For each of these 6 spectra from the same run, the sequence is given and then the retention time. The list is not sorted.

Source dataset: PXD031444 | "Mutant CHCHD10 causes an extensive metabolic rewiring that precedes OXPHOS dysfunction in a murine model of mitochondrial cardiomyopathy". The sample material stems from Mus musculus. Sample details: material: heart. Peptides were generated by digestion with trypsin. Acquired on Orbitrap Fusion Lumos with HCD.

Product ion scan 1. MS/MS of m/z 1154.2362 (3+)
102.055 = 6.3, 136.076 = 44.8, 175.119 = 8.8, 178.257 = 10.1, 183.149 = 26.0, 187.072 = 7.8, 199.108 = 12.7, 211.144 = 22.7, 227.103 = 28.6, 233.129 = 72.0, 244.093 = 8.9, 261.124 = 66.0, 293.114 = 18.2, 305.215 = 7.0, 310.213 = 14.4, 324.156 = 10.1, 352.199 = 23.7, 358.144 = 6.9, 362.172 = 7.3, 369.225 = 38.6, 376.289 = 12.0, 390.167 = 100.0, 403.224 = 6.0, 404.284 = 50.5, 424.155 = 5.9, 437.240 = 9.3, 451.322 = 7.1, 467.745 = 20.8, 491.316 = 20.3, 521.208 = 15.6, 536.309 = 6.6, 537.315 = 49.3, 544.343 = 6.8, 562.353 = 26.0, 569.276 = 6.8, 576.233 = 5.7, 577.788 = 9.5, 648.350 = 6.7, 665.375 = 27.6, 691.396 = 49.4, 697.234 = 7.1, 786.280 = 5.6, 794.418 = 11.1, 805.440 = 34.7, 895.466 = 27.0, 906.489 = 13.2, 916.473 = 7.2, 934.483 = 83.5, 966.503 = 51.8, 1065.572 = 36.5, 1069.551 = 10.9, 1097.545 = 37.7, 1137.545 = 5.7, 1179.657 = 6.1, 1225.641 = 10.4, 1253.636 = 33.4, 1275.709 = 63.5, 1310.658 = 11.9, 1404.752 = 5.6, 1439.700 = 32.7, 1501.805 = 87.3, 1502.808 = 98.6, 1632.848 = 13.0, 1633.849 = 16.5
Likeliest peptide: [TMTpro]-VSAENEYGVGEPYEMPEPIVATEQPAPPR
Estimated confidence: 99%
Fragment annotation: {"internal EPY": 390.167, "y14 iso1": 1502.808, "y14": 1501.805, "b6": 934.483, "internal PY-28": 233.129, "internal PY": 261.124, "y12": 1275.709, "y9": 966.503, "b1": 404.284, "b4": 691.396, "y5": 537.315, "Imm-Y": 136.076, "y3": 369.225, "b7": 1097.545, "y10": 1065.572, "b5": 805.440, "b9": 1253.636, "b11": 1439.700, "internal EP": 227.103, "y6": 665.375, "y8": 895.466, "internal PI-28": 183.149, "b3": 562.353, "y3-17": 352.199, "internal PI": 211.144, "b2": 491.316, "internal EY": 293.114, "y15 iso1": 1633.849, "internal PYEM": 521.208, "internal PIV": 310.213, "a6": 906.489, "y15": 1632.848, "internal EP-28": 199.108, "a1": 376.289, "b10": 1310.658, "y7": 794.418, "a7": 1069.551, "a9": 1225.641, "internal PEP": 324.156, "internal PEPI": 437.240, "internal EN": 244.093, "y1": 175.119, "internal GE": 187.072, "b6-18": 916.473, "intact tag": 305.215, "internal EMP": 358.144, "b3-18": 544.343, "y6-17": 648.350, "internal PEPIV": 536.309, "Imm-E": 102.055, "internal YEM": 424.155, "b8-17": 1137.545, "y13": 1404.752}
Retention time: 74.5 min

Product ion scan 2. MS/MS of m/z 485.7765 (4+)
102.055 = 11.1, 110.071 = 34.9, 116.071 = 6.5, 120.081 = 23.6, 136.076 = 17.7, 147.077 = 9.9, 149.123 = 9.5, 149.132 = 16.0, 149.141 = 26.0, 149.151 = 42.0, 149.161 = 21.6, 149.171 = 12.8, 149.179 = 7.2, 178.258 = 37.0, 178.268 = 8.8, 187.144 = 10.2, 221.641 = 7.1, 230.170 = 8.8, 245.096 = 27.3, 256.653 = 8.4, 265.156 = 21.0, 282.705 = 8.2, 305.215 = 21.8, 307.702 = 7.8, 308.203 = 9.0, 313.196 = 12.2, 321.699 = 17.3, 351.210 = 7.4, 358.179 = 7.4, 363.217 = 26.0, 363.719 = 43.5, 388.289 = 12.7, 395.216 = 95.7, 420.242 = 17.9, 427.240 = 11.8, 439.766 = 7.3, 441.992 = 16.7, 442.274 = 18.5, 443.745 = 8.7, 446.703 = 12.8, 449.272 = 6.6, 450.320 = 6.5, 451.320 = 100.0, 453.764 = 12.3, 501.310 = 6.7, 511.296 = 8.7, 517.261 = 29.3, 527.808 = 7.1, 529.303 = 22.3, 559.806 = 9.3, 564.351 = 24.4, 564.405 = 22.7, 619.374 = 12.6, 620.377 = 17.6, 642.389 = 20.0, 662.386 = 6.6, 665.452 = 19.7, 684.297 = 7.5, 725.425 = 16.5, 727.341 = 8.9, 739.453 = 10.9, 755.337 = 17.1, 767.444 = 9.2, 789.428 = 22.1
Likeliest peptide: [TMTpro]-HSLM[Oxidation]PM[Oxidation]LETLK[TMTpro]
Estimated confidence: 99%
Fragment annotation: {"y1": 451.320, "b4^2": 395.216, "Imm-H": 110.071, "b6^2": 517.261, "internal M[Oxidation]P": 245.096, "y2": 564.405, "b2": 529.303, "b4": 789.428, "intact tag": 305.215, "b2^2": 265.156, "b3": 642.389, "y3": 665.452, "b1": 442.274, "b3^2": 321.699, "b4-64": 725.425, "Imm-E": 102.055, "b2-18": 511.296, "b5^2": 443.745, "y2^2": 282.705, "internal LM[Oxidation]P": 358.179, "y6^2": 527.808, "b1^2": 221.641, "a2": 501.310}
Retention time: 50.8 min

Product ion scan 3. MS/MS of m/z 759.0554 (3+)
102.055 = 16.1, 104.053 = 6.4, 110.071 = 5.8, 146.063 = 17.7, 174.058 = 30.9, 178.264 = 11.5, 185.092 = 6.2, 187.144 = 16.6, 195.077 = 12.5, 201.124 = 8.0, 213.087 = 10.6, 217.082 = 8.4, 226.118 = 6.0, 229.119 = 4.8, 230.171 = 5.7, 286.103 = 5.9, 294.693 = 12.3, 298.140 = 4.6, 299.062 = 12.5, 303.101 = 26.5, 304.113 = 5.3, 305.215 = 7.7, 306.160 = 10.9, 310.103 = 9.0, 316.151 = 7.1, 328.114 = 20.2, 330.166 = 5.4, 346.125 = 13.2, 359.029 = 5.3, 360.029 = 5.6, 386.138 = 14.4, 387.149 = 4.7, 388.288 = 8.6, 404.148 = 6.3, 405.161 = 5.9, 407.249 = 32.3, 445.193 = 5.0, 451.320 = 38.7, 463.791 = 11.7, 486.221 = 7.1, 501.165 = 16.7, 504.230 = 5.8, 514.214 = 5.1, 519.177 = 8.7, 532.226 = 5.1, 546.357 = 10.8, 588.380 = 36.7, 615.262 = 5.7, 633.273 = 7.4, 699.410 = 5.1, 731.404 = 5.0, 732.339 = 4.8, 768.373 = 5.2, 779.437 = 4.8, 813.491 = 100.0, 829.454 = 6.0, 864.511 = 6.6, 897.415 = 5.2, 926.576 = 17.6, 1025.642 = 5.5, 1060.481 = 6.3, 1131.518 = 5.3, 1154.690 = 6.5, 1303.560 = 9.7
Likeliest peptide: [Acetyl]-METDVTSDTVEVLPQHK[TMTpro]
Estimated confidence: 99%
Fragment annotation: {"y4": 813.491, "y1": 451.320, "y2": 588.380, "y4^2": 407.249, "b1": 174.058, "b2": 303.101, "internal ETD-18": 328.114, "a1": 146.063, "y5": 926.576, "b4-18": 501.165, "Imm-E": 102.055, "b3-18": 386.138, "internal ETD": 346.125, "y2^2": 294.693, "y5^2": 463.791, "b4": 519.177, "internal TD": 217.082, "internal VT": 201.124, "intact tag": 305.215, "internal TDV": 316.151, "y7": 1154.690, "Imm-M": 104.053, "b3": 404.148, "internal PQ": 226.118, "y12^2": 829.454, "internal TSD-18": 286.103, "internal TSDT": 405.161, "Imm-H": 110.071, "y6": 1025.642, "internal TVE": 330.166, "internal TSD": 304.113, "y3-17": 699.410, "internal ETDV": 445.193, "internal VE": 229.119, "internal TDV-18": 298.140}
Retention time: 62.4 min

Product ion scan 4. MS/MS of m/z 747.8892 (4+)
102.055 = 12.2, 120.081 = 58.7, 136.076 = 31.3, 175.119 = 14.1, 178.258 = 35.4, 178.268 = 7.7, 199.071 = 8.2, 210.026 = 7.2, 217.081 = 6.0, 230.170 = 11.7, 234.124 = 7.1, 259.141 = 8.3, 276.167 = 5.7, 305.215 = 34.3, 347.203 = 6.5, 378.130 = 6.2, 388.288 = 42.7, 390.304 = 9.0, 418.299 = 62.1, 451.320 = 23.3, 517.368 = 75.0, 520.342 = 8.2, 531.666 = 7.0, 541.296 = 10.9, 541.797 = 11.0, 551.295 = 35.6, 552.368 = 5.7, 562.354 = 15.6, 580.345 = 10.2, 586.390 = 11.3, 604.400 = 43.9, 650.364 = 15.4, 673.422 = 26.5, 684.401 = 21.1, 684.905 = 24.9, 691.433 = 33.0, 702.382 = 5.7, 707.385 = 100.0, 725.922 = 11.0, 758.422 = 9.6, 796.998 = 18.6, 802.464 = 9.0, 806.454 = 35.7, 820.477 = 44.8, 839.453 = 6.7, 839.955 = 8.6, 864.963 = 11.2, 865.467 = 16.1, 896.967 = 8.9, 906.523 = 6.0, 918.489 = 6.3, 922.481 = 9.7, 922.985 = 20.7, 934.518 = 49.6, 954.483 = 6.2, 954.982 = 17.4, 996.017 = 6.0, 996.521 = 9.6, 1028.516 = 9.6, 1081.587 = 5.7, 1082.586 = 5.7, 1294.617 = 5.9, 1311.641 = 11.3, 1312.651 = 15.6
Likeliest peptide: [TMTpro]-LVSSENFDDYM[Oxidation]K[TMTpro]EVGVGFATR
Estimated confidence: 99%
Fragment annotation: {"y7": 707.385, "b2": 517.368, "b1": 418.299, "Imm-F": 120.081, "b6": 934.518, "b5": 820.477, "b3": 604.400, "y8": 806.454, "y5": 551.295, "intact tag": 305.215, "b4": 691.433, "Imm-Y": 136.076, "b4-18": 673.422, "y10^2 iso1": 684.905, "y10^2": 684.401, "y14-64^2 iso1": 922.985, "y13-64^2 iso1": 865.467, "internal K[TMTpro]E": 562.354, "b9 iso1": 1312.651, "y6": 650.364, "y1": 175.119, "Imm-E": 102.055, "b3-18": 586.390, "b9": 1311.641, "y13-64^2": 864.963, "internal M[Oxidation]K[TMTpro]": 580.345, "y14-64^2": 922.481, "b5-18": 802.464, "a1": 390.304, "y13^2": 896.967, "y12^2 iso1": 839.955, "y2-17": 259.141, "internal SE-18": 199.071, "y12^2": 839.453, "y3": 347.203, "internal FDD": 378.130, "y14^2": 954.483, "internal SE": 217.081, "a6": 906.523, "b9-17": 1294.617, "y2": 276.167, "b7 iso1": 1082.586, "b7": 1081.587}
Retention time: 74.0 min

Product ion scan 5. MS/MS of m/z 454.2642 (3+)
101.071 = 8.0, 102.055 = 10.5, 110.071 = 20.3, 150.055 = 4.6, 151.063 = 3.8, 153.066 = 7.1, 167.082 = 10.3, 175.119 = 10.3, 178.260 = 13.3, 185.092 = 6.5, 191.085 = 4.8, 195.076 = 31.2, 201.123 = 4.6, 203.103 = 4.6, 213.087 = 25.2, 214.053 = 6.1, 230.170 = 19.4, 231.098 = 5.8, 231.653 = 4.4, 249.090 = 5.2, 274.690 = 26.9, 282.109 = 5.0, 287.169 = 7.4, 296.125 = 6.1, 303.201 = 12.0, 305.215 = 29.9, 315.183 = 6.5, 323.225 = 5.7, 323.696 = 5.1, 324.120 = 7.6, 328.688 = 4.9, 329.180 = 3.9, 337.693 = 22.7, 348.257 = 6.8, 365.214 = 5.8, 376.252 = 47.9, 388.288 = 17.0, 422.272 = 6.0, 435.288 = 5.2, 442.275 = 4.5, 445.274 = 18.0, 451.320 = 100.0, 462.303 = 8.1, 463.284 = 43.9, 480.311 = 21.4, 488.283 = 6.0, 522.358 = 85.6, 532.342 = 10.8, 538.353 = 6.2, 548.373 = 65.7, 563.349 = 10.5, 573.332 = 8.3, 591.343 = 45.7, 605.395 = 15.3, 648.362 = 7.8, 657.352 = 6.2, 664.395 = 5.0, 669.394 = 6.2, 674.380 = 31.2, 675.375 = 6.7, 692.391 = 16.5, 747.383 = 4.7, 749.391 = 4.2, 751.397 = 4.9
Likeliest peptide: [TMTpro]-ASQTM[Oxidation]AK[TMTpro]
Estimated confidence: 99%
Fragment annotation: {"y1": 451.320, "y2": 522.358, "b1": 376.252, "b3": 591.343, "b2": 463.284, "b4-18": 674.380, "intact tag": 305.215, "b2-18": 445.274, "b4": 692.391, "y3-64": 605.395, "a3": 563.349, "b3-18": 573.332, "Imm-Q": 101.071, "a1": 348.257, "y3": 669.394, "a2": 435.288, "internal TM[Oxidation]": 249.090, "a4": 664.395, "y6^3": 329.180}
Retention time: 14.2 min

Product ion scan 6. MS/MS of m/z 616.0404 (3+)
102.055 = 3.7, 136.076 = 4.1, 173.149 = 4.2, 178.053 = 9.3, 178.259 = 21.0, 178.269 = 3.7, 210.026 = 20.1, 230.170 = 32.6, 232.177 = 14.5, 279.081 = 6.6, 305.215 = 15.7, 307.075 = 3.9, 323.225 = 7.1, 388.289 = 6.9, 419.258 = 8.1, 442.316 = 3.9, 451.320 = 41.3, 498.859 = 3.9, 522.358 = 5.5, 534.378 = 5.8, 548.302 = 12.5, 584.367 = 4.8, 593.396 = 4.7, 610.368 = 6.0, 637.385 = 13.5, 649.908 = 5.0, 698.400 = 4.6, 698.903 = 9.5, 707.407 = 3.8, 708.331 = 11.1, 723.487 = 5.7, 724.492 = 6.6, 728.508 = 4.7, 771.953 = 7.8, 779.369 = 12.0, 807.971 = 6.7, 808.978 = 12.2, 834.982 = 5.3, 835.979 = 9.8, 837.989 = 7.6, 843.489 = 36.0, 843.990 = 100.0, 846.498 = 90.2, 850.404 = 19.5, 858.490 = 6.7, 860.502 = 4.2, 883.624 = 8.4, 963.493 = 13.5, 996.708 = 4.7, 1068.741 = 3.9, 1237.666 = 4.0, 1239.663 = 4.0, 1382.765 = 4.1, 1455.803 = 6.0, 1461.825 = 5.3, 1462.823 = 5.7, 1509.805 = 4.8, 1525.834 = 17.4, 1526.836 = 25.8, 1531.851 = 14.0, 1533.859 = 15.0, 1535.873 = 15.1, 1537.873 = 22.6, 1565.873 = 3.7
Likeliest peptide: [TMTpro]-NEC[Carbamidomethyl]AAIK[TMTpro]K[TMTpro]
Estimated confidence: 99%
Fragment annotation: {"y1": 451.320, "b5": 850.404, "intact tag": 305.215, "b6": 963.493, "b2": 548.302, "b4": 779.369, "b3": 708.331, "y2": 883.624, "b1": 419.258, "precursor-17^3": 610.368, "y4^2": 534.378, "y6^2": 649.908, "y3": 996.708, "b7^2": 698.400, "y2^2": 442.316, "y3^2": 498.859, "Imm-E": 102.055}
Retention time: 29.6 min